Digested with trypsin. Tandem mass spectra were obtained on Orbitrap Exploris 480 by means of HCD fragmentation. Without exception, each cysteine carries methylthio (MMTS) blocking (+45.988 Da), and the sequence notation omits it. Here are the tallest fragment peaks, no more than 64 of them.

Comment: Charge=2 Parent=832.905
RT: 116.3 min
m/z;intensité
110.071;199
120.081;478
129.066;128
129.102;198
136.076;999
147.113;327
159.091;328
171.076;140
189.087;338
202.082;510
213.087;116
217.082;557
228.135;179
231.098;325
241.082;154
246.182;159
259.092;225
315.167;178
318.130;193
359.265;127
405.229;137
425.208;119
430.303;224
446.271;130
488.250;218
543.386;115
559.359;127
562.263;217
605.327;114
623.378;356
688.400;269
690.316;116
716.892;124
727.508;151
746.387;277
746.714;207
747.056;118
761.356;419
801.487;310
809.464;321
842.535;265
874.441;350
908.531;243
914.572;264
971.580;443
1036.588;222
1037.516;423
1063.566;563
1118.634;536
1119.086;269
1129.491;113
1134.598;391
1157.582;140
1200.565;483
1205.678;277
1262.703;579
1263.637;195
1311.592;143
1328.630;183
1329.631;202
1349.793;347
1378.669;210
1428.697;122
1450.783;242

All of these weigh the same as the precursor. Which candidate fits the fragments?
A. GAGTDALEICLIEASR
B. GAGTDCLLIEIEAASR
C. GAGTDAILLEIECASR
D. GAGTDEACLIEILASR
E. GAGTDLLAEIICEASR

D = GAGTDEACLIEILASR.

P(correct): 99%
Peaks accounted for: 446.27 y4 | 559.36 y5 | 688.40 y6 | 801.49 y7 | 914.57 y8 | 1063.57 y9 | 1134.60 y10 | 1263.64 y11 | 1378.67 y12 | 129.07 b2